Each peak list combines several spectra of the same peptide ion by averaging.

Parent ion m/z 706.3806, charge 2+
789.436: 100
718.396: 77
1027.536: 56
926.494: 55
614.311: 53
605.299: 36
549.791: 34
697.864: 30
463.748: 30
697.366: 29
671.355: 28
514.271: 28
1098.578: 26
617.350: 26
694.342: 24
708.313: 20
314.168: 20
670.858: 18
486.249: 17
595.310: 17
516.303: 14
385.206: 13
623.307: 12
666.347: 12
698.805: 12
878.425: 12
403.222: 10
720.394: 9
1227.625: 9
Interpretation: ALEATHATTLLDR
Conf.: 99%
PTMs: none; Elemental formula: C60H102N18O21; Calculated monoisotopic mass: 1410.7467 Da; Explained intensity: 95%
What each peak is: 314.168 is b3; 385.206 is b4; 403.222 is y3; 463.748 is y8++; 486.249 is b5; 514.271 is y9++; 516.303 is y4; 549.791 is y10++; 595.310 is a6; 605.299 is b6-H2O; 614.311 is y11++; 617.350 is y5; 623.307 is b6; 666.347 is a7; 670.858 is y12++; 671.355 is y12++ iso1; 694.342 is b7; 697.366 is precursor-H2O++; 697.864 is precursor-NH3++; 718.396 is y6; 789.436 is y7; 878.425 is b9-H2O; 926.494 is y8; 1027.536 is y9; 1098.578 is y10; 1227.625 is y11

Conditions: Species of origin: Zea mays. Fragmentation method: CID.